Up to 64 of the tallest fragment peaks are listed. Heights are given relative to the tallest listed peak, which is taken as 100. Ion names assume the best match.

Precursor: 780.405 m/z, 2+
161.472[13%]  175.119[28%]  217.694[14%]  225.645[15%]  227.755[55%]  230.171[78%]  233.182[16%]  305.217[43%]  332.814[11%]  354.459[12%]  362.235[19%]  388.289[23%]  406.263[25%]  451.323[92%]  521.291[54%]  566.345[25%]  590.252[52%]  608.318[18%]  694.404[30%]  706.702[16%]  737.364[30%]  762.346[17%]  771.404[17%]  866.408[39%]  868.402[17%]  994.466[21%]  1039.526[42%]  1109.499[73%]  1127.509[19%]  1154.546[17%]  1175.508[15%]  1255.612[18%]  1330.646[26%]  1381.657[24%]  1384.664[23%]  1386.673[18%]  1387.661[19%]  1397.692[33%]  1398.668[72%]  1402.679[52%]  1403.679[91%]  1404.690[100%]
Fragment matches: 451.323 (y(1)), 566.345 (y(2)), 694.404 (y(3)), 1039.526 (y(6)), 1154.546 (y(7)), 406.263 (b(1)), 521.291 (b(2)), 608.318 (b(3)), 737.364 (b(4)), 866.408 (b(5)), 994.466 (b(6)), 1109.499 (b(7)), 771.404 (parent-18^2), 305.217 (cleaved tag)
Peptide: (+304.21)-TDSEEQDK(+304.21) - very strong, 99%
Mods: a TMTpro tag on the N-terminus and a TMTpro tag on K8
Molecular formula: C52[13C]14H108N12[15N]4O26
Calculated monoisotopic mass: 1558.7972 Da
Matched intensity: 37%
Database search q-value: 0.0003
Source protein: DNA polymerase epsilon subunit 3 (POLE3, Q9NRF9)
Protein positions: 114-121
Protein's organism: Homo sapiens
Observed mass: 1558.795 Da

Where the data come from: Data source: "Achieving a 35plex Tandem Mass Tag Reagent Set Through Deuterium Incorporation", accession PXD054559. Organism(s): Homo sapiens. Sample details: material: cells. The proteins had been digested by trypsin. The technique used to fragment the peptides was HCD.